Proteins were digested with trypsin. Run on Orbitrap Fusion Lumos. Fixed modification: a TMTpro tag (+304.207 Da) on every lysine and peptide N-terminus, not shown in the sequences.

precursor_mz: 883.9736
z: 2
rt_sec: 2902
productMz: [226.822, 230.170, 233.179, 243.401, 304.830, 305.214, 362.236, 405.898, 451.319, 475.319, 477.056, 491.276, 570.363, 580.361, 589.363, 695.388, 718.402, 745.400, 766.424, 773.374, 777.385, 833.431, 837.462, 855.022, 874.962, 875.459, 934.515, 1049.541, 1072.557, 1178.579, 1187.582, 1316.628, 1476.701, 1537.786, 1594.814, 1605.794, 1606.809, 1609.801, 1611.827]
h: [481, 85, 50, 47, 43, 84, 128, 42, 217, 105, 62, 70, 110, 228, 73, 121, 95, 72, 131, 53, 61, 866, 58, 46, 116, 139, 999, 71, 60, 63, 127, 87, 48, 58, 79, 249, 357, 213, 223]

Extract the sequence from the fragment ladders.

The neutral mass of the precursor (m/z 883.9736, 2+) is 1765.933 Da.

y ladder (C-terminus first), start = water + proton (19.018):
y1 451.319: +432.301 = K(+304.21)
y2 580.361: +129.042 = E
y3 695.388: +115.027 = D
y4 766.424: +71.036 = A
y5 837.462: +71.038 = A
y6 934.515: +97.053 = P
y7 1049.541: +115.026 = D
y8 1178.579: +129.038 = E
End of the y ladder to MH+: 588.36 = possibly Q + R, after taking off the terminal +304.21 (order not shown)

b ladder, starting at 1.007 for a proton, read from the N-terminus:
b1 362.236: +361.229 = G with the terminal +304.21
b2 475.319: +113.083 = L/I
b3 589.363: +114.044 = N
b4 718.402: +129.039 = E
b5 833.431: +115.029 = D
b(n) 1072.557: +239.126 = an unread stretch
b(n) 1187.582: +115.025 = D
b(n) 1316.628: +129.046 = E
How far from the last b ion to MH+ minus water? 432.30 = K(+304.21)

It matches GLNEDPAADEK, which is 1765.934 Da by calculation. These steps cannot tell L from I.

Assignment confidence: 0.99
Fragment annotation: 451.319 = y1; 580.361 = y2; 695.388 = y3; 766.424 = y4; 837.462 = y5; 934.515 = y6; 1049.541 = y7; 1178.579 = y8; 362.236 = b1; 475.319 = b2; 589.363 = b3; 718.402 = b4; 833.431 = b5; 1072.557 = b8; 1187.582 = b9; 1316.628 = b10; 874.962 = prec-H2O++; 875.459 = prec-NH3++; 305.214 = intact tag